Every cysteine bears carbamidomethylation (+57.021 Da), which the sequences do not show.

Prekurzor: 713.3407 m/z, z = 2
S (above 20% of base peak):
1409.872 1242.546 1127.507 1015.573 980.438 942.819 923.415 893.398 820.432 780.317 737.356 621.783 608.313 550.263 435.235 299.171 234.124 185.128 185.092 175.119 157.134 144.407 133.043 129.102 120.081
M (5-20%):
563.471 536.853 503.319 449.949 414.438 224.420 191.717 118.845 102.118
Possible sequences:
* ALNFGGEESQFAR, probability 99%
Chemical formula: C62H92N18O21 | Calculated mass: 1424.6684 Da | Intensity explained: 46% | Backbone bonds with an ion: 7 of 12 | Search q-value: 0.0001 | From protein: Solute carrier family 7 member 3a (SLC7A3, A0A671VIH4) | Neutral mass: 1424.667 Da
Assigned peaks:
y1+: 175.119
y5+: 608.313
y6+: 737.356
y8+: 923.415
y9+: 980.438
y10+: 1127.507
b2+: 185.128
b3+: 299.171
a2+: 157.134
immonium F: 120.081

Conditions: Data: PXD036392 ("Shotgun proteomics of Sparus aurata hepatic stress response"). Source organism: Sparus aurata. Sample conditions: material: liver; trial: net handling; time: 45 days. Proteolysis was carried out with trypsin. The measurements were made on Q Exactive.